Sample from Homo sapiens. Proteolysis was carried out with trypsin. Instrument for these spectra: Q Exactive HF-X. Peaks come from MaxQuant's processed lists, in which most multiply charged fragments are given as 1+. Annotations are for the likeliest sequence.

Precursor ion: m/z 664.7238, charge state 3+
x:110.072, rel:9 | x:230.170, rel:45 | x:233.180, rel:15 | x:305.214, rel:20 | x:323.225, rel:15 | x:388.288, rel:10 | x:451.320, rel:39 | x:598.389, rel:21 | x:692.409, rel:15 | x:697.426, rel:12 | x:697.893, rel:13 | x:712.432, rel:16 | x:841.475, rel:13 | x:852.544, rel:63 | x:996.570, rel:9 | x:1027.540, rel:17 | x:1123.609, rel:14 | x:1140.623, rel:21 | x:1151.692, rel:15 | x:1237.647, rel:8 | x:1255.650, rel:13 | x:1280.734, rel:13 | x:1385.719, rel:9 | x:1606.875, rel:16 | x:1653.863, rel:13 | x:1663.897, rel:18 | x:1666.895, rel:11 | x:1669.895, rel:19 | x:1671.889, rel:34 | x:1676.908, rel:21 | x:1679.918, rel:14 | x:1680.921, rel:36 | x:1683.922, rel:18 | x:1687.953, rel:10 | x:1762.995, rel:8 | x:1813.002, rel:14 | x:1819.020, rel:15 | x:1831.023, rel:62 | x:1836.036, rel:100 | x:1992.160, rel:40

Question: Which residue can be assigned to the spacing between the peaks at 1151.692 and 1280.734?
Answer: Delta = 129.042; match: glutamate (E) (residue mass 129.043).

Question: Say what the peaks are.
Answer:
305.214  tag ion
451.320  y_1
598.389  y_2
697.893  b_7(2+)
712.432  y_3
841.475  y_4
852.544  b_2
1027.540  y_6
1140.623  y_7
1151.692  b_5
1237.647  y_8-H2O
1255.650  y_8
1280.734  b_6
1992.160  precursor

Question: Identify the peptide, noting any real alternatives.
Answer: [TMTpro]-K[TMTpro]DLGEENFK[TMTpro] (prob. 0.99)

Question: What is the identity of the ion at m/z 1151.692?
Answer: The identity of the m/z 1151.692 peak is b_5: the first 5 residues (KDLGE), charge 1+.

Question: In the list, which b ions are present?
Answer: b2, b5, b6 and b7.

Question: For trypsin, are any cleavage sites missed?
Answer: Missed sites: 1, after K1.

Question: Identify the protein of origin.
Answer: Albumin (ALB, P02768), residues 36 to 44.